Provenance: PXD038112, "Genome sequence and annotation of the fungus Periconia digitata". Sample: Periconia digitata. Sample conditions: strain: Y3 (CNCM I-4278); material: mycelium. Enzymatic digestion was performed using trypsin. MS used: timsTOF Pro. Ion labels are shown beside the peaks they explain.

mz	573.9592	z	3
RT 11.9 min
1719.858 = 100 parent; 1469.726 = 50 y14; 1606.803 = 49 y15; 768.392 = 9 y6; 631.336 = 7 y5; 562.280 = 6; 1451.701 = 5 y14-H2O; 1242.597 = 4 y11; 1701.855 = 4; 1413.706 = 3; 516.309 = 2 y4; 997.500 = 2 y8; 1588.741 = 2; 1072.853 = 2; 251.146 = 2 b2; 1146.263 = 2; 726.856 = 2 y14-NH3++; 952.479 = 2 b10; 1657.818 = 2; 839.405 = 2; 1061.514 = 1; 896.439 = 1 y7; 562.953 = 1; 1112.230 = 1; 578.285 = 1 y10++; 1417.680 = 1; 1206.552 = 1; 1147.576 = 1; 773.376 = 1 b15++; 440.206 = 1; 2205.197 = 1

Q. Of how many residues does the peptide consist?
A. Residue count: 16.

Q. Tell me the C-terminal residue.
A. Arginine (R)

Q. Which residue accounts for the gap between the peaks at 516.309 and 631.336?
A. Spacing 115.027 -> aspartate (D), residue mass 115.027.

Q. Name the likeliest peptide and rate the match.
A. IHGGLSGTTQHDLVER
P(correct): 0.99